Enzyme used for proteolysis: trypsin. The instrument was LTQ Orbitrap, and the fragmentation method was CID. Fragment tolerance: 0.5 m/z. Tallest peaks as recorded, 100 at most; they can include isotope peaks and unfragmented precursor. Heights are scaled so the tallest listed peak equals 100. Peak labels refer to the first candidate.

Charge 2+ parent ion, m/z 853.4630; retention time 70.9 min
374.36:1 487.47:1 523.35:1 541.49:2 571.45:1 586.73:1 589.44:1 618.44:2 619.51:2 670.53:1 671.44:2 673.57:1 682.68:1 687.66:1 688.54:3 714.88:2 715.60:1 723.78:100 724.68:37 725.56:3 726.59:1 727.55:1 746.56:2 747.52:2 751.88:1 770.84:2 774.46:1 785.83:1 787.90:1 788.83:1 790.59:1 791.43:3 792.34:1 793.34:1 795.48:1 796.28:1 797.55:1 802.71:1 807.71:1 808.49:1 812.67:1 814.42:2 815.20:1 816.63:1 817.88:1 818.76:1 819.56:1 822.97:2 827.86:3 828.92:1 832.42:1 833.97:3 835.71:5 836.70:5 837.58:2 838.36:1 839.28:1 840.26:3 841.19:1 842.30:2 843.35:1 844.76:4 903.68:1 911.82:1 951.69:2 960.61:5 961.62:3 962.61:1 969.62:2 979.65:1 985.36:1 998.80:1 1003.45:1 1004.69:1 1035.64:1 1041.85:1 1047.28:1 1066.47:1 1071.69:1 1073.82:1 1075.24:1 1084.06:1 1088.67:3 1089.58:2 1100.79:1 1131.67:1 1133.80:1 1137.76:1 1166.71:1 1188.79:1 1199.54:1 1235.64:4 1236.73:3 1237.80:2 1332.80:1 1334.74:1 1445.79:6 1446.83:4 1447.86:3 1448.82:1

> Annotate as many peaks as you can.
y10 = 960.61; y11 +Q = 1088.67; y12 +F = 1235.64; y14 2+ +PI = 723.78; b6 = 746.56; precursor-H2O 2+ = 844.76; y10 isotope = 961.62; y11 isotope = 1089.58; y12 isotope = 1236.73

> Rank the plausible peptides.
#1 FIPIFQGDDSVIIGGK (99%)

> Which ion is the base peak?
The peak at m/z 723.78 is the ion y14 2+, which here means the last 14 residues (PIFQGDDSVIIGGK), charge 2+.

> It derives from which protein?
Kinesin heavy chain isoform 5A (Kif5a, P33175), residues 30 to 45; it is shared, with other genes numbering 1.